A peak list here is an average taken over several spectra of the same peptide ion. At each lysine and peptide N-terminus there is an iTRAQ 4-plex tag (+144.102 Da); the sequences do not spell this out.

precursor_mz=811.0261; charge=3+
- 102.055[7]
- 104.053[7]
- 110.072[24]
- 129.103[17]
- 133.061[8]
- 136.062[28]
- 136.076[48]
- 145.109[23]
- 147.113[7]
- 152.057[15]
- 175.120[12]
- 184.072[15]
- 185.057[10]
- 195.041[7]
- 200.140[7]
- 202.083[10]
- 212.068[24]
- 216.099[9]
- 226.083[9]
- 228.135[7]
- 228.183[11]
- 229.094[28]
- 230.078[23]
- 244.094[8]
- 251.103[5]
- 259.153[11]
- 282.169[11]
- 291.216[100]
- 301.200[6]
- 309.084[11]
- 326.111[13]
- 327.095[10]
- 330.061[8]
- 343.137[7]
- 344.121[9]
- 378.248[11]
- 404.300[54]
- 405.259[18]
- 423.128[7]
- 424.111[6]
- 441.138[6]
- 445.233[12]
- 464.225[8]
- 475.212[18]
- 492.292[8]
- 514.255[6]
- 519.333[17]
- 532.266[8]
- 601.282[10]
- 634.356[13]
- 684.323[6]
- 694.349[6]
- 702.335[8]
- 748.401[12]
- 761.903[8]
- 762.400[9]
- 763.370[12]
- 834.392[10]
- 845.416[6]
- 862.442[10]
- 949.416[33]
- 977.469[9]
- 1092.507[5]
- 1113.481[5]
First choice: HYSSTNDYNNNDNNDDIK
P(correct): 99%
Mods: only the fixed ones
Molecular formula: C94[13C]6H147N29[15N]2O40
Monoisotopic mass: 2430.0564 Da
Explained intensity: 58%
Cleavages seen: 12 of 17
Residues the ladder does not order: S4-N6, Y8-N11
Matched peaks: 291.216 (y1 +K), 404.300 (y2 +I), 519.333 (y3 +D), 634.356 (y4 +D), 748.401 (y5 +N), 862.442 (y6 +N), 977.469 (y7 +D), 282.169 (b1 +H), 445.233 (b2 +Y), 532.266 (b3 +S), 834.392 (b6 +STN), 949.416 (b7 +D), 475.212 (b7++), 845.416 (y6-NH3), 514.255 (b3-H2O), 601.282 (b4-H2O), 702.335 (b5-H2O), 202.083 (int(ND-CO)), 216.099 (int(TN)), 229.094 (int(NN)), 230.078 (int(ND)), 251.103 (int(YS)), 343.137 (int(NNN)), 344.121 (int(NND)), 110.072 (Imm-H), 136.076 (Imm-Y), 145.109 (intact tag)

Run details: The biological source of the sample is Plasmodium falciparum. Fragmentation: HCD.